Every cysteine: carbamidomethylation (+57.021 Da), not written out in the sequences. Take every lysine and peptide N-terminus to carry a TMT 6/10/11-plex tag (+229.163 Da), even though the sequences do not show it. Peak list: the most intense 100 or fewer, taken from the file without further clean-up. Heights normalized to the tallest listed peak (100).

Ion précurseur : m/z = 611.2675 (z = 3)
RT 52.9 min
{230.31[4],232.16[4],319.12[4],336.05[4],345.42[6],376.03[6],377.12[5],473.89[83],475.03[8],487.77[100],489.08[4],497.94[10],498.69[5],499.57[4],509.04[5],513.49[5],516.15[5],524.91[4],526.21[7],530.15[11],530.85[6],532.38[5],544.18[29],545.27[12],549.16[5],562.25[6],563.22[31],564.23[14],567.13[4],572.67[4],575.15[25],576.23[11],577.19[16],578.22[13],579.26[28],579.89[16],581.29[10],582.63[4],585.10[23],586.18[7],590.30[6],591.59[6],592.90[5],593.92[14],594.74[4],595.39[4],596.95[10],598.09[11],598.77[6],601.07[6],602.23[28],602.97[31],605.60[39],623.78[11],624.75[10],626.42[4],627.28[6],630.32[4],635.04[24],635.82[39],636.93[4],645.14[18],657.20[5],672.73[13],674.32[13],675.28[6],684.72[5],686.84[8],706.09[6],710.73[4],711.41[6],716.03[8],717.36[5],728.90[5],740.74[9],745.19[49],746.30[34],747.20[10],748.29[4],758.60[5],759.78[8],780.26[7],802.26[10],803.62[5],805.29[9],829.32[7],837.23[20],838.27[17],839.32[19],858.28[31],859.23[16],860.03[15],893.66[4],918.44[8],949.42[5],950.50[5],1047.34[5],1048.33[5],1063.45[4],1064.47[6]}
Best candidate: FADGCGHLCSYCR
How sure: very strong, 99%
Runners-up: none in contention
Chemical formula: C73[13C]4H115N22[15N]O23S3 | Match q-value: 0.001 | Residues the ladder does not order: F1-D3, G4-C5, S10-C12
Fragment assignments: 487.77 = b7^2+, 544.18 = b8^2+, 563.22 = b3, 564.23 = b3 iso1, 567.13 = y4-H2O, 585.10 = y4, 586.18 = y4 iso1, 602.23 = b4-H2O, 635.04 = y10^2+, 745.19 = y5, 780.26 = b5, 829.32 = b12^2+, 837.23 = b6, 858.28 = y6, 859.23 = y6 iso1

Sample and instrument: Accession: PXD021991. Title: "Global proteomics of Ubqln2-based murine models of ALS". Species listed for the study: Homo sapiens and Mus musculus. The sample: material: hippocampus; tmt channels: Ubqln2 knockout and wild type littermates mixed; method: TMT10-plex SPS-MS3, Orbitrap Fusion; fraction: 6. Cleavage enzyme: trypsin. Peptide fragmentation: CID. Expect fragment mass errors of up to 0.5 m/z.